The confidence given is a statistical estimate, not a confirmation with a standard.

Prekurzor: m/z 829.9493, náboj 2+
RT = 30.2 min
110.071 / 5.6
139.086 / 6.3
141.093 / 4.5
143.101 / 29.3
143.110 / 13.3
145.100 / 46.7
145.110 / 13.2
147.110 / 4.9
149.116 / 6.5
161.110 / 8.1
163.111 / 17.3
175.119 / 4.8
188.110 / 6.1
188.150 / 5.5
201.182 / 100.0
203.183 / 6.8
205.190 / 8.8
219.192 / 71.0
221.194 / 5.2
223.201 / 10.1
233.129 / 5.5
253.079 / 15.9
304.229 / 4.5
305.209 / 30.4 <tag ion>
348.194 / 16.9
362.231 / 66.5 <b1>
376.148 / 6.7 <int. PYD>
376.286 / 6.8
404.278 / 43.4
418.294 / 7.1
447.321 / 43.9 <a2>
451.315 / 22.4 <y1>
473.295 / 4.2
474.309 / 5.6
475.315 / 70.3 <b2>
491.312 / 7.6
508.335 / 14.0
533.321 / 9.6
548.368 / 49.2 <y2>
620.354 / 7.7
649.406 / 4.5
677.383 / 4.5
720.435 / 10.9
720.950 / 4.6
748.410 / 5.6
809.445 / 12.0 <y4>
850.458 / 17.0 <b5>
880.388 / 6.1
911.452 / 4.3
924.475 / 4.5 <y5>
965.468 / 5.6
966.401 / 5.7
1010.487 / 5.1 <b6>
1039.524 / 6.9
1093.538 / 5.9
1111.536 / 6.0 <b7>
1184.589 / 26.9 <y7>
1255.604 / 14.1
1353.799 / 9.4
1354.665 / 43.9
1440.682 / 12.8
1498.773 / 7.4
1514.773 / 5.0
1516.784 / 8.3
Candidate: [iTRAQ8plex]-GLPYDC[Carbamidomethyl]TPK[iTRAQ8plex], probability 99%
Modified residues: an iTRAQ 8-plex tag on the N-terminus, carbamidomethylation on C6 and an iTRAQ 8-plex tag on K9; Chemical formula: C60[13C]14H119N17[15N]2O21S; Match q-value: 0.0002; Species: Penaeus vannamei; Order not shown by the fragments: P3-Y4

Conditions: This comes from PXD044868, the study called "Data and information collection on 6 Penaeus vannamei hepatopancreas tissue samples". The sample was taken from Penaeus vannamei. Recorded for this sample: material: hepatopancreas; treatment: white spot syndrome virus infection; time: 12 h post infection. The enzyme used for digestion was trypsin. Source instrument: Q Exactive HF.